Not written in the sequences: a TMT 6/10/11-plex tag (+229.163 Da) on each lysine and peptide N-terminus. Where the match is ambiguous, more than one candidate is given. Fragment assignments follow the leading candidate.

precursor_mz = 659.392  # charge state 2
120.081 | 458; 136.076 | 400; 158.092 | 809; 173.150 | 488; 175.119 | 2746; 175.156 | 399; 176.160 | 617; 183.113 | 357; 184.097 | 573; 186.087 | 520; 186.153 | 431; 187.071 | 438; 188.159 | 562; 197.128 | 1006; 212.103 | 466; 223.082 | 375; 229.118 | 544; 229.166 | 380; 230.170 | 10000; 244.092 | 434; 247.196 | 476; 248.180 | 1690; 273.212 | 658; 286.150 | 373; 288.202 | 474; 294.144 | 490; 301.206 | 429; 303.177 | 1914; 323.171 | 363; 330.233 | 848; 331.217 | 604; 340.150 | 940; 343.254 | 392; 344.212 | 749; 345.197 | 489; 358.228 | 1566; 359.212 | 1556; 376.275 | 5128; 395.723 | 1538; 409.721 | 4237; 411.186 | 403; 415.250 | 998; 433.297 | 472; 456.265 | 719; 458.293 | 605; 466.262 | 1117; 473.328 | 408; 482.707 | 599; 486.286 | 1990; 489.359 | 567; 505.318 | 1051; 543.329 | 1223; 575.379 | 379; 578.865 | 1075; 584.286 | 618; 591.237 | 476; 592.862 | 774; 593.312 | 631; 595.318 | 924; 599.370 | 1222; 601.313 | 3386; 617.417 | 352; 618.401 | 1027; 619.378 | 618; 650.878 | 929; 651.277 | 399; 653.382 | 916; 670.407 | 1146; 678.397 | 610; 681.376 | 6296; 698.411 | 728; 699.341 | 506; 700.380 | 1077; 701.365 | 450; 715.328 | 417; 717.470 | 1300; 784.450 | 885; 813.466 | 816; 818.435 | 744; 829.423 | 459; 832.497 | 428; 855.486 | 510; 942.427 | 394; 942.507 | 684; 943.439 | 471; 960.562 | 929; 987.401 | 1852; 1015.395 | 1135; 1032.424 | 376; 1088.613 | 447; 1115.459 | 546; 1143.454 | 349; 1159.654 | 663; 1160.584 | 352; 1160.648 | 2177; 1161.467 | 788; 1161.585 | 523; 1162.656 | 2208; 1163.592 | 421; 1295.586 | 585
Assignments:
230.170  tag ion
376.275  y1
601.313  b4
486.286  b3
358.228  b1
717.470  y4
700.380  b5
505.318  y2
618.401  y3
415.250  b2
650.878  precursor-NH3²⁺
960.562  y7
330.233  a1
813.466  b6
942.507  b7
584.286  b4-NH3
458.293  a3
244.092  internal GAD
832.497  y5
Candidate sequences: {"QGADVLEK": "near certain"}
Elemental formula: C52[13C]8H102N12[15N]2O18; Explained intensity: 33%; Bonds covered: 7 of 7; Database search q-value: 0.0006; Source protein: Muscle-specific protein 300 kDa (Msp300, M9MRD1); Residues: 10687-10694; Neutral mass: 1316.769 Da

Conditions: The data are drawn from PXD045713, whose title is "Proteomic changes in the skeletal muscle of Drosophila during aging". Species sampled: Drosophila melanogaster. The sample: run type: fraction series; strain: w1118; material: thorax (skeletal muscle), male; mixed conditions: age 1 week and 8 weeks; fraction: 9. Digestion of the proteins employed trypsin. Instrument used: Orbitrap Fusion. Fragmentation used: HCD.